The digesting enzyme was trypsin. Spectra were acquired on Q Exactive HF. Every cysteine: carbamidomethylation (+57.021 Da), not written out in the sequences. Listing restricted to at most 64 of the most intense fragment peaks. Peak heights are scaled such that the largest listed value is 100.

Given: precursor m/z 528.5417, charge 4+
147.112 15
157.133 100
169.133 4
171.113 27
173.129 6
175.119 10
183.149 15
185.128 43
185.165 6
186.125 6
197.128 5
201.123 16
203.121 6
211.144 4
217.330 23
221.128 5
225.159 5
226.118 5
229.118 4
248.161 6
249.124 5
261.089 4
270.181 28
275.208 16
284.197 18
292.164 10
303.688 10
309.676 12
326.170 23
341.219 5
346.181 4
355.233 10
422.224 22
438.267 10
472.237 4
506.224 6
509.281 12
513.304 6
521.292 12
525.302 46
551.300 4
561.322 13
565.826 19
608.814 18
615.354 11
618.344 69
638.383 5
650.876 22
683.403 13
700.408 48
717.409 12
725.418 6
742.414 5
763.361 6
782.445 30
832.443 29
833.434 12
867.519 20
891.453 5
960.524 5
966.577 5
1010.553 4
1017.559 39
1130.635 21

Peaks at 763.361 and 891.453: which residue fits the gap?
Spacing 128.092 -> lysine (K), residue mass 128.095.

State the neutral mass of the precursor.
M = (m/z − 1.00728) × 4 = 2110.138 Da.

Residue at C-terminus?
Lysine, symbol K.

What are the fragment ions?
525.30 (y4); 782.45 (y7); 608.81 (b11^2); 275.21 (y2); 147.11 (y1); 438.27 (y3); 725.42 (y6); 506.22 (b4); 763.36 (b7); 638.38 (y5); 891.45 (b8); 1010.55 (y9); 551.30 (b10^2)

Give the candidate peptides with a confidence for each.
{"FDKDSGLKPIDIGSISYKK": 0.99}
Probably mixed in: AIVAVLGKDVPVSSTK/3 at m/z 528.65, with 185.13 (b2); 248.16 (y2); 284.20 (b3); 355.23 (b4); 422.22 (y4); 521.29 (y5); 618.34 (y6); 717.41 (y7); 832.44 (y8); 1017.56 (y10); 1130.64 (y11)